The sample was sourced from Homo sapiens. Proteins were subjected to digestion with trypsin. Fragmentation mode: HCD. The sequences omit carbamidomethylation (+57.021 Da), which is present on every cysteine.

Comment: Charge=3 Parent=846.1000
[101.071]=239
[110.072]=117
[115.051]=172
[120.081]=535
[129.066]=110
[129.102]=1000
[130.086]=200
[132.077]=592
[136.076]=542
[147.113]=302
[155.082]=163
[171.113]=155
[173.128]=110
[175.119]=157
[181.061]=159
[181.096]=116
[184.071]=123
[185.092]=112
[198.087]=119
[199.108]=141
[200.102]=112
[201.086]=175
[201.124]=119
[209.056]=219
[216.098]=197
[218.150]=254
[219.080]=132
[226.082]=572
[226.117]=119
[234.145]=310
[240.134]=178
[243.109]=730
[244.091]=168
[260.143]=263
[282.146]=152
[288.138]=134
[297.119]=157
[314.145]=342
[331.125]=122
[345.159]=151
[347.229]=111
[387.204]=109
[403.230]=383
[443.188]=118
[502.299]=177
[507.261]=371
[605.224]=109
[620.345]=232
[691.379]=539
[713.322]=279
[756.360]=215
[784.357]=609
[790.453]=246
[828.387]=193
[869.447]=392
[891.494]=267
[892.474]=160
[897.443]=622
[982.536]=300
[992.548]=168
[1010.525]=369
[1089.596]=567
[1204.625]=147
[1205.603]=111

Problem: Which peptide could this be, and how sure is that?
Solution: NQAEAQKVTFSQDPTTVALCISK [almost certain, 99%]

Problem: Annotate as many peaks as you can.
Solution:
ion	m/z
imm Q	101.071
imm F	120.081
y1-H2O	129.102
y1-NH3	130.086
y1	147.113
b2-NH3	226.082
y2	234.145
b2	243.109
b3-NH3	297.119
b3	314.145
int SQD	331.125
int ALC	345.159
y3	347.229
int LCI	387.204
b4	443.188
y4	507.261
y5	620.345
y6	691.379
y7	790.453
b8	869.447
y8	891.494
y9	992.548
y10	1089.596
y11	1204.625

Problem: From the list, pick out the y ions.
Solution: y1, y2, y3, y4, y5, y6, y7, y8, y9, y10 and y11.